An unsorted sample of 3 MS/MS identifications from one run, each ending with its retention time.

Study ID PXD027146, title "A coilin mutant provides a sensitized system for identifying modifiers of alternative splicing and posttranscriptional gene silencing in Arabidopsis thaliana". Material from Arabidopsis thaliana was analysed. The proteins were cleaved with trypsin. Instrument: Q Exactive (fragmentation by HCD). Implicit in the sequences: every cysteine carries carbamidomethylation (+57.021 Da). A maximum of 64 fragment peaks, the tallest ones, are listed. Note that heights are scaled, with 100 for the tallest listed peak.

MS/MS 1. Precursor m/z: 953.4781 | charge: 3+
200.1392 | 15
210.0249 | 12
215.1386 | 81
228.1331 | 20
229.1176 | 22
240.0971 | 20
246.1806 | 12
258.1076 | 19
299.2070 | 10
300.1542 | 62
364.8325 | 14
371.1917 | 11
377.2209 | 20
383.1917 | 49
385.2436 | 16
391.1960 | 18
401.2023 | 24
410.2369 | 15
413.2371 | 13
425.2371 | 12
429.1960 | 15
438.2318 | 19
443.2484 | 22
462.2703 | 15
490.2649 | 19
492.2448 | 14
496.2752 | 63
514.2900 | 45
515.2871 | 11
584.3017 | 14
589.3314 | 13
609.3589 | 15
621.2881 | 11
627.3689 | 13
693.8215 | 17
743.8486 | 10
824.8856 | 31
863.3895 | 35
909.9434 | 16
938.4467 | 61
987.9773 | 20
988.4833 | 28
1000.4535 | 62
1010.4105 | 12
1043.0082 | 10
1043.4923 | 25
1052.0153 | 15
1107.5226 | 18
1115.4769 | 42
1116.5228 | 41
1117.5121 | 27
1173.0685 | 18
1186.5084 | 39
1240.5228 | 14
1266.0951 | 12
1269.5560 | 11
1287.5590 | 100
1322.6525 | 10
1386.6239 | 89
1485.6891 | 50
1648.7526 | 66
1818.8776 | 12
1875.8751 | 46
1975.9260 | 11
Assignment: TILDAIEQVGGIYVVTADHGNAEDMVK
Confidence in the match: secure
Peaks accounted for: 1287.56 y12, 1386.62 y13, 215.14 b2, 1648.75 y15, 496.28 b5-H2O, 300.15 int. LDA, 1000.45 y9, 938.45 y18++, 1485.69 y14, 1875.88 y18, 514.29 b5, 1115.48 y10, 1116.52 y21++, 1186.51 y11, 863.39 y8, 824.89 y15++, 988.48 y19++ isotope, 1043.49 y20-NH3++, 229.12 int. LD, 443.25 b4, 987.98 y19++, 377.22 y3, 228.13 int. QV, 240.10 int. EQ-H2O, 258.11 int. EQ, 1107.52 y21-H2O++, 1173.07 y22++, 391.20 int. GGIY, 693.82 y13++, 909.94 y17++, 609.36 b6-H2O, 1052.02 y20++, 429.20 int. DAIE, 200.14 int. QV-CO, 492.24 y4, 413.24 int. ILDA, 627.37 b6, 425.24 b4-H2O, 1266.10 y24++, 246.18 y2, 1818.88 y17, 1269.56 y12-H2O, 371.19 int. IEQ, 621.29 y5, 1322.65 y25++, 1043.01 y20-H2O++
tR = 77.0 min

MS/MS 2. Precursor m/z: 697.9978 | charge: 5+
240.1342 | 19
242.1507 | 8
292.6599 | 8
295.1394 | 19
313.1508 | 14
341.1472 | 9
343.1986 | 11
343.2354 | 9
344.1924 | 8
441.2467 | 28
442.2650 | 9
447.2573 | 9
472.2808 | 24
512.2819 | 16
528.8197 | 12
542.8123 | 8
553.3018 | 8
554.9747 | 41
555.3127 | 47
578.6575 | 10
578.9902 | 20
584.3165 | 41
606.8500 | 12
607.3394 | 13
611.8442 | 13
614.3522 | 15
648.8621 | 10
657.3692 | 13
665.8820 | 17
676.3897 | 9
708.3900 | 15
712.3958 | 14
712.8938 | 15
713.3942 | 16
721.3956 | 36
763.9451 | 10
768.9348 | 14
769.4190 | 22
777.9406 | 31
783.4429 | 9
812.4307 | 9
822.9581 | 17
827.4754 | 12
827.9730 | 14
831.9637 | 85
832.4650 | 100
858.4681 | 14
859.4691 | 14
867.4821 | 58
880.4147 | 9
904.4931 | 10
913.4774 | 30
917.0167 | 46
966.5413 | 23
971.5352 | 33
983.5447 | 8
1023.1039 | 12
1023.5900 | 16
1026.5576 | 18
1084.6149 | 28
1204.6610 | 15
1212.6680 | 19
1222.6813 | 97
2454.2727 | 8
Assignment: TKLEKEELLQTQLVVAPSQKPVITIDHQATK
Confidence in the match: secure
Peaks accounted for: 832.47 y15++ isotope, 1222.68 y11, 831.96 y15++, 867.48 y16++, 555.31 y15+++ isotope, 917.02 y17++, 554.97 y15+++, 584.32 y5, 721.40 b12++, 971.54 b8, 777.94 b13++, 913.48 y8, 441.25 int. PSQK, 1084.61 b9, 472.28 b4, 966.54 y18++, 769.42 b13-NH3++, 578.99 y16+++ isotope, 295.14 int. PSQ-H2O, 1212.67 b10, 1026.56 y9, 822.96 y15-H2O++, 713.39 b12-NH3++ isotope, 712.89 b12-NH3++, 1204.66 y11-H2O, 859.47 b7 isotope, 827.97 b14++ isotope, 712.40 b6-NH3, 858.47 b7, 768.93 b13-H2O++, 313.15 int. PSQ, 657.37 b11++, 611.84 y11++, 827.48 b14++, 1023.10 y19++, 606.85 b10++, 343.20 int. LQT, 578.66 y16+++, 648.86 b11-NH3++, 812.43 y7, 343.24 b3, 447.26 y4, 783.44 y14++, 442.27 int. TQLV, 242.15 int. LQ, 344.19 int. SQK, 542.81 b9++, 292.66 y5++
tR = 46.6 min

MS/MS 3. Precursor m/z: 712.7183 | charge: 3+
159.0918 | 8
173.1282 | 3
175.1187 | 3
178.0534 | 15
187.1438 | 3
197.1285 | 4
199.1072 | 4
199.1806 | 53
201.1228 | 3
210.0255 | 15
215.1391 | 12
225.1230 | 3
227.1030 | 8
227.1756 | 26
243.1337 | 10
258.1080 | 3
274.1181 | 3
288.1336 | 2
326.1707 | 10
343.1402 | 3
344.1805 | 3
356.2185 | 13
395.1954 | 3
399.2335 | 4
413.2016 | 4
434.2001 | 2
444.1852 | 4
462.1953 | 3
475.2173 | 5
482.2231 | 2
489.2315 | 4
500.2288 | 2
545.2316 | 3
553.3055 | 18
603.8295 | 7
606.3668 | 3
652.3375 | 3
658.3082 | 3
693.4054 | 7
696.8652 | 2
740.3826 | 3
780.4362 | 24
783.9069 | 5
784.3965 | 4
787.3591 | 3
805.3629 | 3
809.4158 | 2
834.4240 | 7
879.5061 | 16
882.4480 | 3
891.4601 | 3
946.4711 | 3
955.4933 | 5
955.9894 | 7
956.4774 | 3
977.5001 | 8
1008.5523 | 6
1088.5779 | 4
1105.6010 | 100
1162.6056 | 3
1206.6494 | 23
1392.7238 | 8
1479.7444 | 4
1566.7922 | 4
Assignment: LIELTSSWTPEVSSFRVGK
Confidence in the match: secure
Peaks accounted for: 1105.60 y10, 199.18 a2, 227.18 b2, 780.44 y7, 1206.65 y11, 553.31 y10++, 879.51 y8, 356.22 b3, 215.14 int. LT, 326.17 int. PEV, 243.13 int. IE, 227.10 int. PE, 1392.72 y12, 159.09 W immonium, 955.99 y17++ isotope, 603.83 y11++, 693.41 y6, 834.42 y15++, 1008.55 y9, 955.49 y17++, 783.91 y14++, 1479.74 y13, 199.11 int. TP, 1566.79 y14, 197.13 int. LT-H2O, 1088.58 y10-NH3, 413.20 int. PEVS, 187.14 int. LT-CO, 740.38 y13++, 274.12 int. SW, 344.18 int. ELT, 946.47 y17-H2O++, 606.37 y5, 882.45 y16-NH3++, 462.20 int. TSSW, 225.12 int. IE-H2O, 696.87 y12++, 288.13 int. WT
tR = 60.6 min